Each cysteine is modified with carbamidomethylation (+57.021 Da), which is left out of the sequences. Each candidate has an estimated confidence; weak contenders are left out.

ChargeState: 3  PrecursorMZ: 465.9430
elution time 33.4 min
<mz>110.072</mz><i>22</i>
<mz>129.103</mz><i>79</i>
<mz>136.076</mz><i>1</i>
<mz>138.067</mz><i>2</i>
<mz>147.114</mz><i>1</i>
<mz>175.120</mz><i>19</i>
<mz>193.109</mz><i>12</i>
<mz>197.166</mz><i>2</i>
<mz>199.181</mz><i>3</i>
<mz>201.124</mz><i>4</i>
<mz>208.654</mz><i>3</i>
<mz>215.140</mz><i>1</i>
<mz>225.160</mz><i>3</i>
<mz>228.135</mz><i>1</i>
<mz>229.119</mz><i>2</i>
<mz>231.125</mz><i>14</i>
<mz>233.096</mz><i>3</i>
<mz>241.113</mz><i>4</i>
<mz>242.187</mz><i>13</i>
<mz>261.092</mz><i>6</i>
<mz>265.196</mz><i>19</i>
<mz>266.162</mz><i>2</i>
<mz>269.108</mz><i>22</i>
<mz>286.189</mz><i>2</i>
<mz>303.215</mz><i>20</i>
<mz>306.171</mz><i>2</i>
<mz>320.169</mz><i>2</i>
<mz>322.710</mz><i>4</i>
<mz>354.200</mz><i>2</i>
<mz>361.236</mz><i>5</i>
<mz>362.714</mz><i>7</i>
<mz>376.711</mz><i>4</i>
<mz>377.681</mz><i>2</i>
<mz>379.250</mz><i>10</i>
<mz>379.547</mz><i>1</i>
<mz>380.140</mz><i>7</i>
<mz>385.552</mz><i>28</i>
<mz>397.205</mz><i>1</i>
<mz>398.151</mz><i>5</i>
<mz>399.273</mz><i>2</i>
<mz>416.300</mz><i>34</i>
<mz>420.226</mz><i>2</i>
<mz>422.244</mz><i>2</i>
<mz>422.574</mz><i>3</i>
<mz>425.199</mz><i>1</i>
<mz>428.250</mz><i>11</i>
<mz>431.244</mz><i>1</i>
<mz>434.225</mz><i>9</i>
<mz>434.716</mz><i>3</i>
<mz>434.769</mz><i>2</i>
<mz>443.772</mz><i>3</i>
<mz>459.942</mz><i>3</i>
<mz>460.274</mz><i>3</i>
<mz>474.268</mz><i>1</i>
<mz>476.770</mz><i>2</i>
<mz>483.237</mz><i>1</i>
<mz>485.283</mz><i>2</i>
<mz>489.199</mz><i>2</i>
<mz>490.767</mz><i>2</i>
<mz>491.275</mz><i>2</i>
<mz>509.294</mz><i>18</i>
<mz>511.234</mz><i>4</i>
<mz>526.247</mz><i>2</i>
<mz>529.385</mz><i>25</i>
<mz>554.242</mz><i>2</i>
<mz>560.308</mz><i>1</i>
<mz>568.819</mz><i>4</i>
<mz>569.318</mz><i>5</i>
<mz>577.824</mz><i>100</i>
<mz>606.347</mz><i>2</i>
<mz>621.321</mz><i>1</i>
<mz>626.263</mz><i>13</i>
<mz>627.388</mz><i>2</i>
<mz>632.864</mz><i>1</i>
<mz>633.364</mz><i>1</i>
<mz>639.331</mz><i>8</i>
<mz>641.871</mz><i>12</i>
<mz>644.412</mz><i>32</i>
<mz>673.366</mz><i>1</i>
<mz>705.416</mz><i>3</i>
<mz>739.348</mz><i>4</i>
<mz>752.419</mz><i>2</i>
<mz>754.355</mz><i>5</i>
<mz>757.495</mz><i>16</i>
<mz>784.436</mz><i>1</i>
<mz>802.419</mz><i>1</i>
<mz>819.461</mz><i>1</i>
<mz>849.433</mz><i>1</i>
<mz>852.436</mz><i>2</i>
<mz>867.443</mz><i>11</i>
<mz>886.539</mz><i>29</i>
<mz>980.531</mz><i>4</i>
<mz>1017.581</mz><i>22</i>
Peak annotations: y1+ = 175.120, y2+ = 303.215, y3+ = 416.300, y3++ = 208.654, y4+ = 529.385, y4++ = 265.196, y5+ = 644.412, y5++ = 322.710, y6+ = 757.495, y7+ = 886.539, y7++ = 443.772, y8+ = 1017.581, y8++ = 509.294, y9++ = 577.824, y9+++ = 385.552, y10++ = 641.871, y10+++ = 428.250, b2+ = 242.187, b3+ = 379.250, b5+ = 639.331, b5++ = 320.169, b6+ = 752.419, b6++ = 376.711, b7+ = 867.443, b7++ = 434.225, b8+ = 980.531, b8++ = 490.767, y2-NH3+ = 286.189, y3-NH3+ = 399.273, y5-NH3+ = 627.388, y7-H2O++ = 434.769, y9-H2O++ = 568.819, y10-H2O++ = 632.864, y10-NH3++ = 633.364, b2-NH3+ = 225.160, b3-H2O+ = 361.236, b5-H2O+ = 621.321, b7-H2O+ = 849.433, precursor-H2O+++ = 459.942, precursor-NH3+++ = 460.274, internal ID-CO = 201.124, internal ID = 229.119, internal ME-CO = 233.096, internal HM-CO = 241.113, internal ME = 261.092, internal KH = 266.162, internal HM = 269.108, internal HME-H2O = 380.140, internal KHM = 397.205, internal HME = 398.151, internal HMEI = 511.234, internal KHME = 526.247, imm H = 110.072, y9-H2O++ isotope = 569.318
Best match: IKHMEIDIIKR (99%)
Molecular formula: C62H110N18O16S
Mass error: +0.3 ppm
Intensity explained: 75%
Bonds covered: 10 of 10
Source protein: Vacuolar protein sorting-associated protein 26B (VPS26B, Q4G0F5)
Protein's organism: Homo sapiens
Precursor neutral mass: 1394.807 Da

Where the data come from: Origin (species): Homo sapiens. Protease used: trypsin. Fragmented using HCD.